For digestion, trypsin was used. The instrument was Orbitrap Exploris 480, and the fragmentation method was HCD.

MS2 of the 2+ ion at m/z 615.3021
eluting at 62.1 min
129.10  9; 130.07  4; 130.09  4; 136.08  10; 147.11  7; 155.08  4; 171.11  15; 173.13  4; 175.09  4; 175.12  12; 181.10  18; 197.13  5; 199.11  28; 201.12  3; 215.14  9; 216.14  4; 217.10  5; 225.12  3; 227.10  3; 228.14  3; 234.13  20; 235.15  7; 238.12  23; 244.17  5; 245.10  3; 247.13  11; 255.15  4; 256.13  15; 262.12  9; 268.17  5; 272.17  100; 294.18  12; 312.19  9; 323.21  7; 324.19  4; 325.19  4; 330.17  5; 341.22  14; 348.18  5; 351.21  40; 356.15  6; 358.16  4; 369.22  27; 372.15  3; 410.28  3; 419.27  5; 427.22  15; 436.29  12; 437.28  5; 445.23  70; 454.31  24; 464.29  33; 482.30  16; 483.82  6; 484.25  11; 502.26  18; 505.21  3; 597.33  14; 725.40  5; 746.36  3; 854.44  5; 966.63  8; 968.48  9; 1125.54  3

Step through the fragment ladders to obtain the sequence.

Neutral mass 1228.590 Da (precursor m/z 615.3021, 2+).

y series from the C-terminal end, starting value H2O + H+ (19.018):
y1 175.12: +156.10 = R
y2 272.17: +97.05 = P
y4 484.25: +212.08 = a gap consistent with D + P
y5 597.33: +113.08 = L/I
y6 725.40: +128.07 = Q
y7 854.44: +129.04 = E
y8 968.48: +114.04 = N
Last y ion to whole peptide (MH+): 261.12 = a gap consistent with F + N

b ladder, read from the N-terminal end, beginning with a proton (1.007):
b2 262.12: +261.11 = a gap consistent with F + N
b4 505.21: +243.09 = a gap consistent with D + Q, or E + N, or G + W
b6 746.36: +241.15 = a gap consistent with L/I + Q

What the steps support is <gap 261.11>NEQL<gap 212.08>PR; they leave the rest open. Leu and Ile weigh the same, so both are written L.

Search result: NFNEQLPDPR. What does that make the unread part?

261.11: NF, 261.111 by calculation
212.08: PD, 212.080 by calculation
Peptide mass: 1228.584 Da (calculated).

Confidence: 99%
Matched peaks:
y(1): 175.12
a(2): 234.13
b(2)-NH3: 245.10
y(2)-NH3: 255.15
b(2): 262.12
y(2): 272.17
internal NEQ: 372.15
y(4): 484.25
b(4): 505.21
y(5): 597.33
y(6): 725.40
b(6): 746.36
y(7): 854.44
y(8): 968.48